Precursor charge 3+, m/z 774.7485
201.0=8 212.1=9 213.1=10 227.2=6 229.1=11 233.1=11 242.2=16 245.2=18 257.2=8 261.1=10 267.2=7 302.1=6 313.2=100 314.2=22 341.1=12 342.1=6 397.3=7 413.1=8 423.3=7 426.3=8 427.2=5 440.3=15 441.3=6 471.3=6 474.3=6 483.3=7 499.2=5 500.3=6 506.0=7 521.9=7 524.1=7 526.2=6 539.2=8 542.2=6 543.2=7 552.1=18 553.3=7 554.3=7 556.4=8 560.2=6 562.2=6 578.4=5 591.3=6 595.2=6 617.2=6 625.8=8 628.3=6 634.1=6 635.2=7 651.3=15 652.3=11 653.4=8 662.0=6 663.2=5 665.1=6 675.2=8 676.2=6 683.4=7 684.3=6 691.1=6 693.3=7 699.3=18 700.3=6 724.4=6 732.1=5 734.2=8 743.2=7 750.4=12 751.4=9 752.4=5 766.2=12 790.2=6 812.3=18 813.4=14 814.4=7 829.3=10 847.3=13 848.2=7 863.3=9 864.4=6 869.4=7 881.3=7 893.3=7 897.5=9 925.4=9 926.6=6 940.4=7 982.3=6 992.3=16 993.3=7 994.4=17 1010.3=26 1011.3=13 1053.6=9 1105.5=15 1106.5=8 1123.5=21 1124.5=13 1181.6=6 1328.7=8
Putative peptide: IQAIQEELQQFPNPNEVVLL (secure)
Modified residues: none; Matched intensity: 22%; Protein: ATP synthase protein MI25 (ATP4, Q04613); Protein positions: 65-84; Precursor neutral mass: 2321.224 Da; Specificity: one end was not made by the enzyme; Residues the ladder does not order: I1-Q2, Q5-E6, N13-V18
Explained peaks:
y2: 245.2
y8: 897.5
b2: 242.2
b3: 313.2
b4: 426.3
b6: 683.4
b7: 812.3
b8: 925.4
b9: 1053.6
b10: 1181.6
b11: 1328.7
b8 isotope: 926.6

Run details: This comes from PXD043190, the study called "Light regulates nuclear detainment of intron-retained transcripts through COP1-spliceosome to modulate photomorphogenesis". The material is from Arabidopsis thaliana. Experimental condition: genotype: DCS6 overexpression (YFP tag); treatment: immunoprecipitation bait DCS6 (YFP tag). The peptides come from proteins digested with trypsin. Which instrument and fragmentation? Orbitrap Fusion and HCD. Fragment masses are of low resolution, good to about 0.5 m/z.